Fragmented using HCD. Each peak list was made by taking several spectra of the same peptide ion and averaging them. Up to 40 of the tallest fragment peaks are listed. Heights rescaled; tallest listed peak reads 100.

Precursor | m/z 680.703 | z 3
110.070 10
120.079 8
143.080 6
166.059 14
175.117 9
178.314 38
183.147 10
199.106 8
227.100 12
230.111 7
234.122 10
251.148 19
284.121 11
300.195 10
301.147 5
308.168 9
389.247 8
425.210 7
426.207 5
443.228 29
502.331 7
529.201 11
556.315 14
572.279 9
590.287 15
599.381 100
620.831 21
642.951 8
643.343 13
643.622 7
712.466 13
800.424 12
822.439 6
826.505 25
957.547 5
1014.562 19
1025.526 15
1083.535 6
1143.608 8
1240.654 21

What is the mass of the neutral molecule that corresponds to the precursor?
First m/z − 1.00728, then × 3: 2039.087 Da.

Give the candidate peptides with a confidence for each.
1) AAATQFPLPEGMNLPLTLR, almost certain

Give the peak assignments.
y1 = 175.117; y3 = 389.247; y4 = 502.331; y5 = 599.381; y5++ = 300.195; y6 = 712.466; y7 = 826.505; y8 = 957.547; y9 = 1014.562; y10 = 1143.608; y11 = 1240.654; y11++ = 620.831; b2 = 143.080; b6 = 590.287; b8 = 800.424; b11 = 1083.535; b5-H2O = 425.210; b6-H2O = 572.279; internal-PE-CO = 199.106; internal-PE = 227.100; internal-TQ = 230.111; internal-PEG = 284.121; internal-ATQ = 301.147; internal-PEGMN = 529.201; imm(F) = 120.079

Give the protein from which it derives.
Protein TraC (traC, P18004), residues 138 to 156.